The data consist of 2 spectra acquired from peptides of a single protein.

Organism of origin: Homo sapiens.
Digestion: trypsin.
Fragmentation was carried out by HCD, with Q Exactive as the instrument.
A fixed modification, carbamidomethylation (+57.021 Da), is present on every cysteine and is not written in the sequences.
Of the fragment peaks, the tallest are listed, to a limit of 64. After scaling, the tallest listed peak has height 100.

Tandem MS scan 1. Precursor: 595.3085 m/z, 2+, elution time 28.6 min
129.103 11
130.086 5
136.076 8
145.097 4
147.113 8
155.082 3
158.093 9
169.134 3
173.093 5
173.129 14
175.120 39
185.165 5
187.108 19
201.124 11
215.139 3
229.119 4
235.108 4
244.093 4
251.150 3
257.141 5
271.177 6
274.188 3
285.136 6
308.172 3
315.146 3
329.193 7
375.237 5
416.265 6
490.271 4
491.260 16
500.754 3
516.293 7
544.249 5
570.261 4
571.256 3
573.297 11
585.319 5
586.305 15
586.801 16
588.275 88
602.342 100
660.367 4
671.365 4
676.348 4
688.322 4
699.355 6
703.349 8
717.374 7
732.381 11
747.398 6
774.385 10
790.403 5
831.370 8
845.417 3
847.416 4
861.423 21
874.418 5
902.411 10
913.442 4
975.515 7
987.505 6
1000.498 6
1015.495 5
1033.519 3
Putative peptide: ATRSGN[Deamidated]WGALR
P(correct): 0.99
Labelled peaks: 145.097 -> a2 | 155.082 -> b2-H2O | 158.093 -> y1-NH3 | 173.093 -> b2 | 175.120 -> y1 | 271.177 -> y2-NH3 | 315.146 -> internal-WGA | 329.193 -> b3 | 416.265 -> y4 | 500.754 -> y9-NH3++ | 570.261 -> b6-H2O | 571.256 -> b6-NH3 | 585.319 -> y5-NH3 | 586.305 -> precursor-H2O++ | 586.801 -> precursor-NH3++ | 588.275 -> b6 | 602.342 -> y5 | 717.374 -> y6 | 774.385 -> y7 | 831.370 -> b8 | 861.423 -> y8 | 874.418 -> a9 | 902.411 -> b9 | 987.505 -> a10 | 1000.498 -> y9-NH3 | 1015.495 -> b10

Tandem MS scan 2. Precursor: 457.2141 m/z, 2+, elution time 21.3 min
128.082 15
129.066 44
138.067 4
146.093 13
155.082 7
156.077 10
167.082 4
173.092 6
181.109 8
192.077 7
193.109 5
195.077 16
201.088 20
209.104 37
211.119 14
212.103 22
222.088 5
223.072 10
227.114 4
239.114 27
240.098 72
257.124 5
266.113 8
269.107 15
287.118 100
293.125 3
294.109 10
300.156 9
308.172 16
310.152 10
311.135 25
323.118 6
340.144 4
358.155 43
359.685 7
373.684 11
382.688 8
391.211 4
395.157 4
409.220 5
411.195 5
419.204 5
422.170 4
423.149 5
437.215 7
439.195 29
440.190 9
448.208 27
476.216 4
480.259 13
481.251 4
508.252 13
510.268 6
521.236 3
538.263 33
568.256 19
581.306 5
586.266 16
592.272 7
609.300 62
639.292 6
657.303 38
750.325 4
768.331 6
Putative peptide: QQAEVAHM
P(correct): 0.99
Labelled peaks: 173.092 -> internal-AE-CO | 181.109 -> internal-AH-CO | 201.088 -> internal-AE | 209.104 -> internal-AH | 239.114 -> b2-H2O | 240.098 -> b2-NH3 | 257.124 -> b2 | 269.107 -> y2-H2O | 287.118 -> y2 | 300.156 -> internal-AEV | 308.172 -> internal-VAH | 310.152 -> b3-H2O | 311.135 -> b3-NH3 | 340.144 -> y3-H2O | 358.155 -> y3 | 373.684 -> b7-H2O++ | 382.688 -> b7++ | 437.215 -> internal-EVAH | 439.195 -> b4-H2O | 448.208 -> precursor-H2O++ | 538.263 -> b5-H2O | 568.256 -> y5-H2O | 586.266 -> y5 | 609.300 -> b6-H2O | 639.292 -> y6-H2O | 657.303 -> y6 | 768.331 -> y7-NH3

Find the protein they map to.
Phakinin (BFSP2, Q13515).

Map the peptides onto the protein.
ATRSGNWGALR (144-154), QQAEVAHM (298-305).

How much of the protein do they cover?
19 of 415 residues; coverage 5%.